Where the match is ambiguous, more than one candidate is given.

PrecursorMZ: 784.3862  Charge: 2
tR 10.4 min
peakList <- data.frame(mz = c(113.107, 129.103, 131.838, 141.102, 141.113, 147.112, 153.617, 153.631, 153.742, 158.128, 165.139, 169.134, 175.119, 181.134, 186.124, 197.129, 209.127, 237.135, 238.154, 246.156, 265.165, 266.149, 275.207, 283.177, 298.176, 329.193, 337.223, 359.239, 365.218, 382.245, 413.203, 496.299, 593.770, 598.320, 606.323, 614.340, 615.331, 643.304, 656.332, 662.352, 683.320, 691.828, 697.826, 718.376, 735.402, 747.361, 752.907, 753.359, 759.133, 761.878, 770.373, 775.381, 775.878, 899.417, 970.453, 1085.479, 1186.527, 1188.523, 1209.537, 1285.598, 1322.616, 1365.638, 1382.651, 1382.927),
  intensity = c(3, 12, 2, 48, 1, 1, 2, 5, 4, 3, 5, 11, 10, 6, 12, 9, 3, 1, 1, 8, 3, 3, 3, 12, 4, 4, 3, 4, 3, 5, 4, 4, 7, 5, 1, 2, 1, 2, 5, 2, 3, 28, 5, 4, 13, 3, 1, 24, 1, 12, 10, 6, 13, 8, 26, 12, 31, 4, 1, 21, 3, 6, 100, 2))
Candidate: [Carbamidomethyl]-KPVTDAENC[Carbamidomethyl]HLAR
Est. probability: 75%
Also possible: K[Carbamidomethyl]PVTDAENC[Carbamidomethyl]HLAR, 15%
The site of the modification is ambiguous.
Taxon: Bos taurus
Observed mass: 1566.758 Da
Ion assignments (top candidate): 175.119 (y1), 246.156 (y2), 359.239 (y3), 496.299 (y4), 656.332 (y5), 770.373 (y6), 899.417 (y7), 970.453 (y8), 1085.479 (y9), 1186.527 (y10), 593.770 (y10²⁺), 1285.598 (y11), 643.304 (y11²⁺), 1382.651 (y12), 691.828 (y12²⁺), 186.124 (b1), 283.177 (b2), 382.245 (b3), 598.320 (b5), 1209.537 (b10), 1322.616 (b11), 683.320 (y12-NH3²⁺), 265.165 (b2-H2O), 266.149 (b2-NH3), 365.218 (b3-NH3), 158.128 (a1), 775.381 (precursor-H2O²⁺), 775.878 (precursor-NH3²⁺), 169.134 (int(PV-CO)), 197.129 (int(PV)), 298.176 (int(PVT)), 413.203 (int(PVTD))

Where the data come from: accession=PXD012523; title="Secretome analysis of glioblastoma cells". Sample from Homo sapiens. Sample conditions: strain: LN308 glioblastoma cell line; material: conditioned medium (secretome); medium: serum-free DMEM; extract: ethanol-precipitated proteins, tryptic digest. Protease used: trypsin. Measured on Q Exactive (HCD).